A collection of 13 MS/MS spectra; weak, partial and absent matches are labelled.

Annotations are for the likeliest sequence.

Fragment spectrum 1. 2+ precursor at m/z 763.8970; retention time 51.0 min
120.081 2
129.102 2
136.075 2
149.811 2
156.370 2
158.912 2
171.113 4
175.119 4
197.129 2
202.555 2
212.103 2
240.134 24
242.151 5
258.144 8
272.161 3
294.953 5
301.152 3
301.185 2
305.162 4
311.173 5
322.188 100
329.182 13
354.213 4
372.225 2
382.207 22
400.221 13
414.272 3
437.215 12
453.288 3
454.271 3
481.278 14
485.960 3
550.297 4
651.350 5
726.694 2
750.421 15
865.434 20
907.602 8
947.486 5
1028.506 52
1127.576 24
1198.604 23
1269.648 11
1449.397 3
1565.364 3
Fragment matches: 175.119 y1, 322.188 y2, 437.215 y3, 550.297 y4, 651.350 y5, 750.421 y6, 865.434 y7, 1028.506 y8, 1127.576 y9, 1198.604 y10, 1269.648 y11, 258.144 b3, 329.182 b4, 400.221 b5, 305.162 y2-NH3, 240.134 b3-H2O, 311.173 b4-H2O, 382.207 b5-H2O, 481.278 b6-H2O, 372.225 a5, 171.113 VA internal, 242.151 VAA internal, 272.161 TVA internal, 120.081 F immonium, 136.075 Y immonium
First choice: GTVAAVYDVTLN(+0.98)FR [secure]
Mods: deamidation on N12 | Calculated monoisotopic mass: 1525.7777 Da | Protein: 1-acyl-sn-glycerol-3-phosphate acyltransferase gamma (AGPAT3, Q9NRZ7)

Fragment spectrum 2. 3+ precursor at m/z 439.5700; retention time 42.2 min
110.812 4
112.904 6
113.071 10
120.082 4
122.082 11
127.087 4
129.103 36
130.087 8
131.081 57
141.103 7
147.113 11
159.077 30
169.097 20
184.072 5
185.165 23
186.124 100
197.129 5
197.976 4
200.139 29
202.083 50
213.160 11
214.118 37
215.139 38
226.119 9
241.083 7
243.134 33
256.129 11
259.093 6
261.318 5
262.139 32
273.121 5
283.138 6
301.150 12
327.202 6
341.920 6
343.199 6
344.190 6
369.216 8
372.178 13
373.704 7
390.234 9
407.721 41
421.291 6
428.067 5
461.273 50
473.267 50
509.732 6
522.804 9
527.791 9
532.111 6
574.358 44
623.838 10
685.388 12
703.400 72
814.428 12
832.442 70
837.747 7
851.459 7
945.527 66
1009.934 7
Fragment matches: 147.113 y1, 262.139 y2, 390.234 y3, 461.273 y4, 574.358 y5, 703.400 y6, 832.442 y7, 945.527 y8, 473.267 y8 2+, 522.804 y9 2+, 159.077 b2, 273.121 b3, 129.103 y1-H2O, 130.087 y1-NH3, 685.388 y6-H2O, 343.199 y6-H2O 2+, 814.428 y7-H2O, 407.721 y7-H2O 2+, 131.081 a2, 184.072 SN-H2O internal, 185.165 VL-CO internal, 186.124 NV-CO internal, 200.139 AK internal, 202.083 SN internal, 213.160 VL internal, 214.118 NV internal, 215.139 LE-CO internal, 241.083 EE-H2O internal, 243.134 LE internal, 259.093 EE internal, 283.138 SNV-H2O internal, 301.150 SNV internal, 327.202 NVL internal, 372.178 LEE internal
First choice: ASNVLEEIAKDK [probable]
Mods: none | Calculated monoisotopic mass: 1315.6983 Da | Protein: Pecanex-like protein 4 (PCNX4, Q63HM2)

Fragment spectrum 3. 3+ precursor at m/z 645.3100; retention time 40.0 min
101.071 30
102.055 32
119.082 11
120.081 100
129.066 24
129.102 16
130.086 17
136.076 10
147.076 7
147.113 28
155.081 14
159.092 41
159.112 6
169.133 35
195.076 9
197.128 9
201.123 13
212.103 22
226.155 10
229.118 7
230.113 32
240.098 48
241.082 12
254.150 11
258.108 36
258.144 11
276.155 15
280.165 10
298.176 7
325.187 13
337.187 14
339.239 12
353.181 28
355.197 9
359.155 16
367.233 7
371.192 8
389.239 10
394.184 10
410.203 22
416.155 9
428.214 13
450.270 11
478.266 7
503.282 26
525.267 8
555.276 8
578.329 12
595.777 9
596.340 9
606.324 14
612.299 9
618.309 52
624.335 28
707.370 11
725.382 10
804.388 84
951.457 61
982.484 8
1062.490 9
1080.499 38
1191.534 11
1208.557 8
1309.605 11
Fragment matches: 147.113 y1, 276.155 y2, 389.239 y3, 503.282 y4, 618.309 y5, 804.388 y6, 951.457 y7, 1080.499 y8, 1208.557 y9, 1309.605 y10, 258.108 b2, 371.192 b3, 428.214 b4, 525.267 b5, 624.335 b6, 725.382 b7, 982.484 b9, 129.102 y1-H2O, 130.086 y1-NH3, 258.144 y2-H2O, 394.184 y6-NH3 2+, 1062.490 y8-H2O, 1191.534 y9-NH3, 595.777 y9-H2O 2+, 240.098 b2-H2O, 241.082 b2-NH3, 353.181 b3-H2O, 410.203 b4-H2O, 606.324 b6-H2O, 707.370 b7-H2O, 102.055 a1, 230.113 a2, 596.340 a6, 155.081 GP internal, 169.133 PV-CO internal, 197.128 PV internal, 201.123 VT internal, 254.150 GPV internal, 280.165 PVT-H2O internal, 298.176 PVT internal, 355.197 GPVT internal, 359.155 TQE internal, 367.233 LGPV internal, 416.155 WDN internal, 555.276 PVTQE internal, 101.071 Q immonium, 120.081 F immonium, 159.092 W immonium
First choice: EQLGPVTQEFWDNLEK isolated at M+1 [probable]
Mods: none | Calculated monoisotopic mass: 1931.9265 Da | Protein: Apolipoprotein A-I (APOA1, P02647)

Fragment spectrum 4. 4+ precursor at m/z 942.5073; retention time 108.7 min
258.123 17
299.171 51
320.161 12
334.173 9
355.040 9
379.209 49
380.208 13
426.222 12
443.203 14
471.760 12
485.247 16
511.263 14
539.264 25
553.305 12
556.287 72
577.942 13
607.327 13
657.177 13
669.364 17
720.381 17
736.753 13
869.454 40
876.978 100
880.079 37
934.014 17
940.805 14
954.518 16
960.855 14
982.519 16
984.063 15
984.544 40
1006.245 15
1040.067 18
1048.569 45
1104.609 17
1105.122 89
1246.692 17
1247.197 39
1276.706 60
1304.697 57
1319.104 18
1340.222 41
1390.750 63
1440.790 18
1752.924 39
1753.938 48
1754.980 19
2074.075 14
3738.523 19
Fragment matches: 379.209 y3, 607.327 y5, 1276.706 y11, 1752.924 y15, 876.978 y15 2+, 984.063 y17 2+, 1104.609 y19 2+, 736.753 y19 3+, 1246.692 y22 2+, 299.171 b3, 485.247 b4, 556.287 b5, 669.364 b6, 1048.569 y9-H2O, 539.264 b5-NH3, 258.123 WA internal, 320.161 GYV internal, 443.203 GQWA internal, 1247.197 y22 2+ iso1, 1753.938 y15 iso1
First choice: LGQWAIGYVTADGNILQTIPHNKPLFQALIDGFR [probable]
Mods: none | Calculated monoisotopic mass: 3765.9995 Da | Protein: E3 ubiquitin-protein ligase CBL (CBL, P22681)

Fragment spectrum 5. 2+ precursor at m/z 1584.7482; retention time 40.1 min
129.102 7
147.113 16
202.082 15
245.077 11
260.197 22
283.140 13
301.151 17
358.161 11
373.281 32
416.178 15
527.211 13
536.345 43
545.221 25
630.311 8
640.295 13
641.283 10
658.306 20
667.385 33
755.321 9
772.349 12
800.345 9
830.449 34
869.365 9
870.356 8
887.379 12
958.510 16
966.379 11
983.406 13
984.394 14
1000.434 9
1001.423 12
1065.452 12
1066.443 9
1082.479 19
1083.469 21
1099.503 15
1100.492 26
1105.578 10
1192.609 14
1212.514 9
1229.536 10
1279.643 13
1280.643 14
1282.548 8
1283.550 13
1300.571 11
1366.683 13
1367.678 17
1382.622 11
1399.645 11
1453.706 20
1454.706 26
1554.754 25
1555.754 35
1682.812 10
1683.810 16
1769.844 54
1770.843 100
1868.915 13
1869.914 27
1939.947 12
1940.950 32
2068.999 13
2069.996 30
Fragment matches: 147.113 y1, 260.197 y2, 373.281 y3, 536.345 y4, 667.385 y5, 830.449 y6, 958.510 y7, 1105.578 y8, 1192.609 y9, 1279.643 y10, 1366.683 y11, 1453.706 y12, 1554.754 y13, 1682.812 y14, 1769.844 y15, 1868.915 y16, 1939.947 y17, 2068.999 y18, 202.082 b2, 301.151 b3, 416.178 b4, 545.221 b5, 658.306 b6, 772.349 b7, 887.379 b8, 1001.423 b9, 1100.492 b10, 1229.536 b11, 1300.571 b12, 1399.645 b13, 129.102 y1-H2O, 283.140 b3-H2O, 527.211 b5-H2O, 640.295 b6-H2O, 641.283 b6-NH3, 755.321 b7-NH3, 869.365 b8-H2O, 870.356 b8-NH3, 983.406 b9-H2O, 984.394 b9-NH3, 1082.479 b10-H2O, 1083.469 b10-NH3, 1212.514 b11-NH3, 1282.548 b12-H2O, 1283.550 b12-NH3, 1382.622 b13-NH3, 630.311 a6, 245.077 DE internal, 358.161 DEL internal, 1280.643 y10 iso1, 1367.678 y11 iso1, 1454.706 y12 iso1, 1555.754 y13 iso1, 1683.810 y14 iso1, 1770.843 y15 iso1, 1869.914 y16 iso1, 2069.996 y18 iso1
First choice: NSVDELNN(+0.98)NVEAVSQTSSSSFQYMYLLK [favoured]

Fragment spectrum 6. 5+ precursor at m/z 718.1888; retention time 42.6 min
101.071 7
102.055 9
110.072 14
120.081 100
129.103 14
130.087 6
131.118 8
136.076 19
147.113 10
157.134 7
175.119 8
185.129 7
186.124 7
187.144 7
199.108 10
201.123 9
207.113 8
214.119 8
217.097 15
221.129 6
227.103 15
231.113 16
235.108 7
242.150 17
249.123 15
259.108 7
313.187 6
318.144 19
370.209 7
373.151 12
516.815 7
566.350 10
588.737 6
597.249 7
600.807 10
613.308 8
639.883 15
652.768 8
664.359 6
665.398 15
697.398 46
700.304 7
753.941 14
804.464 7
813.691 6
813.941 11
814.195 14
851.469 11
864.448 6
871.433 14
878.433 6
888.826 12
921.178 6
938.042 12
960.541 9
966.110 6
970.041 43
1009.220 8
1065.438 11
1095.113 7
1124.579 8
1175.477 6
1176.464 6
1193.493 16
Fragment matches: 175.119 y1, 516.815 y8 2+, 566.350 y9 2+, 639.883 y10 2+, 697.398 y11 2+, 753.941 y12 2+, 804.464 y13 2+, 970.041 y16 2+, 1095.113 y18 2+, 888.826 y22 3+, 1009.220 y25 3+, 235.108 b2, 665.398 y11-CH4SO 2+, 938.042 y16-CH4SO 2+, 217.097 b2-H2O, 318.144 b3-H2O, 864.448 b15-H2O 2+, 207.113 a2, 199.108 TP internal, 221.129 FT-CO internal, 227.103 PE internal, 231.113 FT-H2O internal, 249.123 FT internal, 102.055 E immonium, 110.072 H immonium, 120.081 F immonium
First choice: FSTPEFTILNTFHIPSFTIDFVEM(+15.99)KVKIIR [probable]
Mods: oxidation on M24 | Calculated monoisotopic mass: 3585.8945 Da | Protein: Apolipoprotein B-100 (APOB, P04114)

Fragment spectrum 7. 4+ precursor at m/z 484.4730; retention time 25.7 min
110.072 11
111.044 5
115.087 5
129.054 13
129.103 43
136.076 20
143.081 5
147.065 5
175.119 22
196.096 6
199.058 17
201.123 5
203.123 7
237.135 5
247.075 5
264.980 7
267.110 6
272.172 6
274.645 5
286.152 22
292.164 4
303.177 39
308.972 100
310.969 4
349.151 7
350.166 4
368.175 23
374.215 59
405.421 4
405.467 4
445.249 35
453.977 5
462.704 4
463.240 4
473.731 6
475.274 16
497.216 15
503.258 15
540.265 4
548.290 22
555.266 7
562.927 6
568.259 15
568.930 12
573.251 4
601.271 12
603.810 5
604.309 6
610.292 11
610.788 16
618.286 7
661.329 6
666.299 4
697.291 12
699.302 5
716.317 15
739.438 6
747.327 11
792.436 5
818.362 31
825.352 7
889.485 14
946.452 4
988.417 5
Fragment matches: 175.119 y1, 303.177 y2, 374.215 y3, 503.258 y4, 618.286 y5, 747.327 y6, 818.362 y7, 946.452 y8, 473.731 y8 2+, 555.266 y9 2+, 368.175 b3, 497.216 b4, 568.259 b5, 697.291 b6, 349.151 b6 2+, 825.352 b7, 988.417 b8, 716.317 b12 2+, 286.152 y2-NH3, 610.292 y10-H2O 2+, 610.788 y10-NH3 2+, 350.166 b3-H2O, 203.123 a2, 237.135 VH internal, 267.110 HE internal, 292.164 YK internal, 110.072 H immonium, 136.076 Y immonium
First choice: MVHEAEQYKAEDEAQR isolated at M+1 [probable]
Mods: none | Calculated monoisotopic mass: 1932.8636 Da | Protein: Heat shock 70 kDa protein 6 (HSPA6, P17066)

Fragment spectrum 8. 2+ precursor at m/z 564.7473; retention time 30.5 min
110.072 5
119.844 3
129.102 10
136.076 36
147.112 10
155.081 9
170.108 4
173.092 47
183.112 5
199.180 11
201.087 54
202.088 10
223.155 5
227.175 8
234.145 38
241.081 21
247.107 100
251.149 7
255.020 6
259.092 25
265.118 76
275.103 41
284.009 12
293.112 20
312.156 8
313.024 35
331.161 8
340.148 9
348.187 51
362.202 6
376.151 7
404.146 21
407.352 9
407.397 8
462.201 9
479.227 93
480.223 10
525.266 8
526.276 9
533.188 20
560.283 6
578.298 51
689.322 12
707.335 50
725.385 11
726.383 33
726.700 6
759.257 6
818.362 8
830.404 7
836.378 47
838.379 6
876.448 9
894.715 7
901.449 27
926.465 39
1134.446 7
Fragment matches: 147.112 y1, 234.145 y2, 348.187 y3, 479.227 y4, 578.298 y5, 707.335 y6, 836.378 y7, 293.112 b2, 129.102 y1-H2O, 331.161 y3-NH3, 462.201 y4-NH3, 560.283 y5-H2O, 689.322 y6-H2O, 818.362 y7-H2O, 275.103 b2-H2O, 404.146 b3-H2O, 533.188 b4-H2O, 265.118 a2, 241.081 Q(+0.98)E-H2O internal, 259.092 Q(+0.98)E internal, 136.076 Y immonium
First choice: EYQ(+0.98)EVMNSK [secure]
Mods: deamidation on Q3 | Calculated monoisotopic mass: 1127.4805 Da

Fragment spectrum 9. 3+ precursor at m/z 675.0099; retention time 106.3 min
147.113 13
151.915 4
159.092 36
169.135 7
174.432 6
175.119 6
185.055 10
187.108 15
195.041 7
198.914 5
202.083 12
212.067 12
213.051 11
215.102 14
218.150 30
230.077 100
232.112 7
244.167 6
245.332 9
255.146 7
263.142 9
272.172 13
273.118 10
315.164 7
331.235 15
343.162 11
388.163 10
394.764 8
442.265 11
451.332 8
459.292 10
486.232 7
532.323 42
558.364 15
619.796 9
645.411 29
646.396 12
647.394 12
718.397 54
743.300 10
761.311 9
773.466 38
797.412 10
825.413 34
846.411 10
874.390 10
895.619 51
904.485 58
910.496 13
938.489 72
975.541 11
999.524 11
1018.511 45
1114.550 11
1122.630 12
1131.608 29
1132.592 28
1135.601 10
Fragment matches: 147.113 y1, 218.150 y2, 331.235 y3, 459.292 y4, 558.364 y5, 718.397 y6, 904.485 y7, 1018.511 y8, 1131.608 y9, 230.077 b2, 343.162 b3, 442.265 y4-NH3, 212.067 b2-H2O, 213.051 b2-NH3, 761.311 b7-NH3, 874.390 b8-NH3, 202.083 a2, 315.164 a3, 273.118 GSQ internal, 388.163 C(+57.02)VQ internal, 159.092 W immonium
First choice: DNIGSQYLLNWC(+57.02)VQIAK isolated at M+1 [probable]
Mods: carbamidomethylation on C12 | Calculated monoisotopic mass: 2021.0040 Da | Protein: Epidermal growth factor receptor (EGFR, P00533)

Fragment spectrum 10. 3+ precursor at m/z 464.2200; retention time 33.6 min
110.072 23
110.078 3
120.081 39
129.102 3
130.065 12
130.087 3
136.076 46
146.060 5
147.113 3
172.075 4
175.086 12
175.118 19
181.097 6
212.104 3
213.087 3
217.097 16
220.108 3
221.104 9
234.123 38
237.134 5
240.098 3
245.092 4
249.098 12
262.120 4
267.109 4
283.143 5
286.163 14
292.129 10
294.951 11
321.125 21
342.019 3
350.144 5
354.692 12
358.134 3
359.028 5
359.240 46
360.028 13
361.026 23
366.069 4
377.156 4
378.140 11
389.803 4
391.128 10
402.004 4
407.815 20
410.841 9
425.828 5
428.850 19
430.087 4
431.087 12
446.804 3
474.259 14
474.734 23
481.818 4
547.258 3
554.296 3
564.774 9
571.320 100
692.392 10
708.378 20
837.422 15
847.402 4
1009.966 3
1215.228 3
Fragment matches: 175.118 y1, 359.240 y3, 571.320 y5, 286.163 y5 2+, 708.378 y6, 354.692 y6 2+, 837.422 y7, 564.774 y9 2+, 262.120 b2, 554.296 y5-NH3, 474.734 y8-NH3 2+, 245.092 b2-NH3, 234.123 a2, 213.087 PD internal, 249.098 EH-H2O internal, 267.109 EH internal, 292.129 YQ internal, 350.144 HPD internal, 110.072 H immonium, 120.081 F immonium, 136.076 Y immonium
First choice: NFYQEHPDLAR isolated at M+1 [probable]
Mods: none | Calculated monoisotopic mass: 1388.6473 Da | Protein: Probable ATP-dependent RNA helicase DDX5 (DDX5, P17844)

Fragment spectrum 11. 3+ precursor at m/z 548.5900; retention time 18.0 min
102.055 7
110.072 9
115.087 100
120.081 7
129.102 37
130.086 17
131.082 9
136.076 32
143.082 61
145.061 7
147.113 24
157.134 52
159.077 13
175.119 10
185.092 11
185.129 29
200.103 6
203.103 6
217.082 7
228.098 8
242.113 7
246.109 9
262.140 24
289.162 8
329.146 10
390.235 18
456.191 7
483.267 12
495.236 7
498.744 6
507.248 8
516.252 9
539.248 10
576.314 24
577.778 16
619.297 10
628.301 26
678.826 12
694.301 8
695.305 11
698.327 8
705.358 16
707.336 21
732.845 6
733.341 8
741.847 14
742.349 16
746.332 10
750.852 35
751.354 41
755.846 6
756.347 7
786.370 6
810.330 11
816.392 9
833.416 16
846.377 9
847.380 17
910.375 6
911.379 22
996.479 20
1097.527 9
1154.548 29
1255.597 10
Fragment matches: 147.113 y1, 262.140 y2, 390.235 y3, 576.314 y4, 705.358 y5, 833.416 y6, 996.479 y7, 498.744 y7 2+, 1097.527 y8, 1154.548 y9, 577.778 y9 2+, 1255.597 y10, 628.301 y10 2+, 678.826 y11 2+, 707.336 y12 2+, 750.852 y13 2+, 786.370 y14 2+, 143.082 b2, 129.102 y1-H2O, 130.086 y1-NH3, 816.392 y6-NH3, 619.297 y10-H2O 2+, 698.327 y12-H2O 2+, 741.847 y13-H2O 2+, 115.087 a2, 131.082 AS-CO internal, 145.061 SG internal, 159.077 AS internal, 185.092 TT-H2O internal, 203.103 TT internal, 228.098 SGT-H2O internal, 246.109 SGT internal, 102.055 E immonium, 136.076 Y immonium, 742.349 y13-H2O 2+ iso1, 751.354 y13 2+ iso1
First choice: AASGTTGTYQEWKDK isolated at M+1 [probable]
Mods: none | Calculated monoisotopic mass: 1641.7635 Da | Protein: Apolipoprotein B-100 (APOB, P04114)

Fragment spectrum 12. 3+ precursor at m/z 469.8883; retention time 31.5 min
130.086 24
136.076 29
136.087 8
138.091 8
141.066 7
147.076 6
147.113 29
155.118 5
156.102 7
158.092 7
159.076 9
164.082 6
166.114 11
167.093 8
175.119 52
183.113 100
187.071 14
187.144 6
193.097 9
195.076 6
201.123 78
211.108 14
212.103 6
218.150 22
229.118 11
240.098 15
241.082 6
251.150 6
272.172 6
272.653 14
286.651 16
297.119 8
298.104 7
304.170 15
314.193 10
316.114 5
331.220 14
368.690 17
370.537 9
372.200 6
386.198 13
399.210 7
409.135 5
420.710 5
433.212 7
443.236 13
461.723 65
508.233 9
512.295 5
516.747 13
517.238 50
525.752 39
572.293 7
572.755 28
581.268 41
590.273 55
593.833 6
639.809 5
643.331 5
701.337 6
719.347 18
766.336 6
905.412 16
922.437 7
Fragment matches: 175.119 y1, 331.220 y2, 166.114 y2 2+, 304.170 y4 2+, 368.690 y5 2+, 433.212 y6 2+, 922.437 y7, 461.723 y7 2+, 525.752 y8 2+, 590.273 y9 2+, 639.809 y10 2+, 229.118 b2, 158.092 y1-NH3, 314.193 y2-NH3, 443.236 y3-NH3, 719.347 y5-NH3, 905.412 y7-NH3, 516.747 y8-H2O 2+, 517.238 y8-NH3 2+, 581.268 y9-H2O 2+, 211.108 b2-H2O, 201.123 a2, 159.076 GE-CO internal, 187.071 GE internal, 298.104 GEE-H2O internal, 316.114 GEE internal
First choice: EVQ(+0.98)QGEEFERR [secure]
Mods: deamidation on Q3 | Calculated monoisotopic mass: 1406.6426 Da | Protein: Adenylate kinase isoenzyme 1 (AK1, P00568)

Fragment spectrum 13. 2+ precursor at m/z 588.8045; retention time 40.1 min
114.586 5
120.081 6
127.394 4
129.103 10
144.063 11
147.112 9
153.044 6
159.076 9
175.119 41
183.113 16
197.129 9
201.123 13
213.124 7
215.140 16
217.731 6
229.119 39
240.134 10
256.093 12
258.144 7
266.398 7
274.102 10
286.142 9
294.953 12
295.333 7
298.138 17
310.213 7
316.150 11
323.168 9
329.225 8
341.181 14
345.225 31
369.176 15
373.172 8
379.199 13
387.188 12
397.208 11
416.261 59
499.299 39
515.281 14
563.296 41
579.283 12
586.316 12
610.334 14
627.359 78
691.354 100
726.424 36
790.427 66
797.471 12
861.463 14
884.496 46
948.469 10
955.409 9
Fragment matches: 175.119 y1, 345.225 y3, 416.261 y4, 563.296 y5, 691.354 y6, 790.427 y7, 861.463 y8, 229.119 b2, 316.150 b3, 387.188 b4, 499.299 y5-CH4SO, 627.359 y6-CH4SO, 726.424 y7-CH4SO, 884.496 y9-CH4SO, 298.138 b3-H2O, 369.176 b4-H2O, 201.123 a2, 159.076 SA internal, 240.134 SAV-H2O internal, 256.093 DSA-H2O internal, 258.144 SAV internal, 274.102 DSA internal, 373.172 DSAV internal
First choice: LDSAVQM(+15.99)AGLR [secure]
Mods: oxidation on M7 | Calculated monoisotopic mass: 1175.5969 Da | Protein: Armadillo repeat-containing X-linked protein 1 (ARMCX1, Q9P291)

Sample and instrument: The specimen is from Homo sapiens. Digested with trypsin. Spectra were acquired by HCD fragmentation.